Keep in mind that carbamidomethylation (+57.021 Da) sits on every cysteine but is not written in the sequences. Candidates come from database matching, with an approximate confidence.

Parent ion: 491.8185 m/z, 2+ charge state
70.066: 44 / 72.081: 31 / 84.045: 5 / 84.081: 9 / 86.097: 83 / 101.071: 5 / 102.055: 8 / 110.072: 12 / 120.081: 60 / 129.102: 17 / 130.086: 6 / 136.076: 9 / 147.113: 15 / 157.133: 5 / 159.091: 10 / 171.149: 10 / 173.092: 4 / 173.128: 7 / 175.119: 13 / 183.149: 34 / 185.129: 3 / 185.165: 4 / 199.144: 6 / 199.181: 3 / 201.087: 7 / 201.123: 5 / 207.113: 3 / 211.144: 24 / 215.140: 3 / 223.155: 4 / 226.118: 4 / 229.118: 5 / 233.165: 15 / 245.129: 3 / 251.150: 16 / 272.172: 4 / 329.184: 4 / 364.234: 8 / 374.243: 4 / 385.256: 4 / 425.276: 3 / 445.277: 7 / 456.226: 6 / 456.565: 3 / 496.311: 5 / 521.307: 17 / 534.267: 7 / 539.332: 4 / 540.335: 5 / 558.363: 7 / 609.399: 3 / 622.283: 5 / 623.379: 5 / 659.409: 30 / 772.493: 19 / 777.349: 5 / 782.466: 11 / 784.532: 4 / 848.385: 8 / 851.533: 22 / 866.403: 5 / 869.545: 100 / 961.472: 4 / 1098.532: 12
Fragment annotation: 70.066 [Imm-P]; 84.081 [Imm-K-NH3]; 86.097 [Imm-L/I]; 129.102 [y1-H2O]; 130.086 [y1-NH3]; 147.113 [y1]; 157.133 [int LA-CO]; 183.149 [a2]; 185.129 [int LA]; 211.144 [b2]; 215.140 [int LT]; 374.243 [y3]; 425.276 [b4]; 445.277 [y4]; 496.311 [int PLTLA]; 558.363 [y5]; 609.399 [b6]; 659.409 [y6]; 772.493 [y7]; 851.533 [y8-H2O]; 869.545 [y8]
Possible identities:
1. IPLTLALNK: high
Chemical formula: C46H83N11O12
Precursor error: +0.2 ppm
Intensity explained: 54%
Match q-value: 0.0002
Observed mass: 981.622 Da
Order not shown by the fragments: L7-N8

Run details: The analysed material came from Arabidopsis thaliana. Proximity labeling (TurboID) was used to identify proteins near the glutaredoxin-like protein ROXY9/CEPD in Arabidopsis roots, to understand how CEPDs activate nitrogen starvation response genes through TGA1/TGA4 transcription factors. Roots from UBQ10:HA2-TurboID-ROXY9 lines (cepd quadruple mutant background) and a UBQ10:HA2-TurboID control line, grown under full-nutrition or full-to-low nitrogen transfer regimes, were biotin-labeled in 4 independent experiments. The sample: strain: Col-0; material: root; treatment: biotin 150 µM, 1 h; extract: streptavidin pull-down of biotinylated proteins. The digest was prepared with trypsin. Spectrometer: Q Exactive HF. Processing: isotope clusters collapsed and converted to charge 1; other peaks left as measured.